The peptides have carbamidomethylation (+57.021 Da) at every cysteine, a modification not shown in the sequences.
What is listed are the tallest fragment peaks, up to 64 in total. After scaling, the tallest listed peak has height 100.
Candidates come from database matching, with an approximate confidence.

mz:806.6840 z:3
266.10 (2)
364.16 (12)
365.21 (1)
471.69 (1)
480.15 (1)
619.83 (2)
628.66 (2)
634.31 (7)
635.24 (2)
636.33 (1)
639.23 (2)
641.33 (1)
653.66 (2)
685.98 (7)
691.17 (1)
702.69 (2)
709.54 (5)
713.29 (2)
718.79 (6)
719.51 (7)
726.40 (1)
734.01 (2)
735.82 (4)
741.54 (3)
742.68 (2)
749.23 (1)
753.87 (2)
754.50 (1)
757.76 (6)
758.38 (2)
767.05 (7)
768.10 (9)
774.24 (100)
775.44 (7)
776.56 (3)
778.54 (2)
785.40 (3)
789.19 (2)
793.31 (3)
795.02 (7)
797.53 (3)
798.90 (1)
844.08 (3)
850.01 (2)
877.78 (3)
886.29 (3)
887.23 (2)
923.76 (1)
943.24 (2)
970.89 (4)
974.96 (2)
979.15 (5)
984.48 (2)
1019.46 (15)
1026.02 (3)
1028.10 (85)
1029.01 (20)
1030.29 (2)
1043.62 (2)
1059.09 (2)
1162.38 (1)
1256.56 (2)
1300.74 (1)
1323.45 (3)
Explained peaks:
- 364.16: b3
- 365.21: b3 13C
- 634.31: y6
- 709.54: y13-H3PO4(2+)
- 767.05: b14(2+)
- 774.24: p-H3PO4(3+)
- 793.31: b15-H2O(2+)
- 844.08: b16-H3PO4(2+)
- 979.15: y19-H3PO4(2+)
- 1028.10: y19(2+)
Interpretation: S(ph)PVPGQSGLHSEFEAT(ph)PGYIGK
How sure: medium
Lower-ranked matches: S(ph)PVPGQSGLHS(ph)EFEATPGYIGK (very low)
Protein match: Isoform 2 of Telomere repeats-binding bouquet formation protein 1 (Terb1, Q8C0V1-2)
Residues: 663-684

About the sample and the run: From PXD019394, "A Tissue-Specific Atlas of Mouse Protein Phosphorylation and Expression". The origin of the sample is Mus musculus. Sample conditions: run type: fraction series; material: testis; extract: phosphopeptides, SCX-IMAC enrichment; fraction: 4. enzyme=trypsin. Instrument used: LTQ Orbitrap. Fragmentation used: CID. Fragment tolerance: 0.5 m/z.